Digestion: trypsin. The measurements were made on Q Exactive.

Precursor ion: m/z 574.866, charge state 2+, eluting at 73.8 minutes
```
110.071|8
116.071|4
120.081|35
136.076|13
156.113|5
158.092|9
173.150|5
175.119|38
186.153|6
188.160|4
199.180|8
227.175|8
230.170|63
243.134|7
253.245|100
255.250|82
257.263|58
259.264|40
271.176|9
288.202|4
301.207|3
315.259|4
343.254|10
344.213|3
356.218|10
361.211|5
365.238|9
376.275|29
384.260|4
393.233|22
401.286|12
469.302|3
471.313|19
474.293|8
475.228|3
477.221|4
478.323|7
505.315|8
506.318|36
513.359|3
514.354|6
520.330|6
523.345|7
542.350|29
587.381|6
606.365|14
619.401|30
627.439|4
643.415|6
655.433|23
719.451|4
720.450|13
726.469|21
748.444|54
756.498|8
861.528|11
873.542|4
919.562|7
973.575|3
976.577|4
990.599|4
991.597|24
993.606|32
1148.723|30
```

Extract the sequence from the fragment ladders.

Neutral precursor mass: 1147.717 Da, from m/z 574.866 at charge 2+.

y series, reading in from the C-terminus, initial value water plus a proton (19.018):
y1 175.119: +156.101 = R
y2 288.202: +113.083 = L/I
y3 401.286: +113.084 = L/I
y5 643.415: +242.129 = perhaps E + L/I (order unknown)
y6 756.498: +113.083 = L/I
Delta mass, final y ion to intact peptide (MH+): 392.23 = Y with the terminal +229.16

Reading the b ions from the N-terminus, with a proton (1.007) as the start:
b1 393.233: +392.226 = Y with the terminal +229.16
b2 506.318: +113.085 = L/I
b3 619.401: +113.083 = L/I
b4 748.444: +129.043 = E
b5 861.528: +113.084 = L/I
From the end of the b ladder to the whole peptide (MH+, less water): 269.19 = perhaps L/I + R (order unknown)

matched_peptide = [TMT6plex]-YLLELLR; calculated_mass = 1147.717 Da. Telling L from I takes more than these masses.

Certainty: firm
Assignments:
230.170 → intact tag
748.444 → b4
175.119 → y1
506.318 → b2
619.401 → b3
1148.723 → prec
393.233 → b1
720.450 → a4
136.076 → imm. Y
401.286 → y3
861.528 → b5
356.218 → int. LLE
271.176 → y2-NH3
365.238 → a1
158.092 → y1-NH3
756.498 → y6
478.323 → a2
643.415 → y5
288.202 → y2
384.260 → y3-NH3
469.302 → int. LLEL